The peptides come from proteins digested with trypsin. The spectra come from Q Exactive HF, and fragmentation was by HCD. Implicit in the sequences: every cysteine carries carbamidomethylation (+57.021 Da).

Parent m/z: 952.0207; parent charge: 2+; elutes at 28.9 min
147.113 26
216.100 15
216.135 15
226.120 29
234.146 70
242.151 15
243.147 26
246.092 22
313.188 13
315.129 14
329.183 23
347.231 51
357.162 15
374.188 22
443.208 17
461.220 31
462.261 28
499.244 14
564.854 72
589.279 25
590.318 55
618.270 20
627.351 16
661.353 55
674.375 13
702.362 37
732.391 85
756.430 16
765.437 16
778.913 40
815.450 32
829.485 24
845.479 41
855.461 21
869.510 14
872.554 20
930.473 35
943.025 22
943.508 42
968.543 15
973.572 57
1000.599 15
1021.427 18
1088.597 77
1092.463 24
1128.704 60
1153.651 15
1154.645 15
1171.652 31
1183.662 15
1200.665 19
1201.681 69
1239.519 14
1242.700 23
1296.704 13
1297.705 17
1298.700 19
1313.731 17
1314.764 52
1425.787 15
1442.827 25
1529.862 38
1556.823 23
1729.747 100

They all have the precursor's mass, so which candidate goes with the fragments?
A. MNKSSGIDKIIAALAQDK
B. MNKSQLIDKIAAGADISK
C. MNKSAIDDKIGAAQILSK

Option B: MNKSQLIDKIAAGADISK. Counting the matched b and y ions gives 8 for A, 28 for B and 12 for C.

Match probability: 99%
Ions assigned:
147.113,y_1
234.146,y_2
347.231,y_3
462.261,y_4
590.318,y_6
661.353,y_7
732.391,y_8
845.479,y_9
973.572,y_10
1088.597,y_11
1201.681,y_12
1314.764,y_13
1442.827,y_14
1529.862,y_15
765.437,y_15^2+
829.485,y_16^2+
246.092,b_2
374.188,b_3
461.220,b_4
589.279,b_5
702.362,b_6
815.450,b_7
930.473,b_8
1171.652,b_10
1242.700,b_11
1313.731,b_12
1556.823,b_15
778.913,b_15^2+
216.135,y_2-H2O
1183.662,y_12-H2O
1425.787,y_14-NH3
756.430,y_15-H2O^2+
357.162,b_3-NH3
443.208,b_4-H2O
1153.651,b_10-H2O
1296.704,b_12-NH3
943.025,parent-H2O^2+
943.508,parent-NH3^2+
216.100,SQ internal
242.151,QL internal
243.147,NK internal
313.188,IAAG internal
315.129,AGAD internal
329.183,SQL internal
1154.645,b_10-H2O iso1
1297.705,b_12-NH3 iso1
1298.700,b_12-NH3 iso2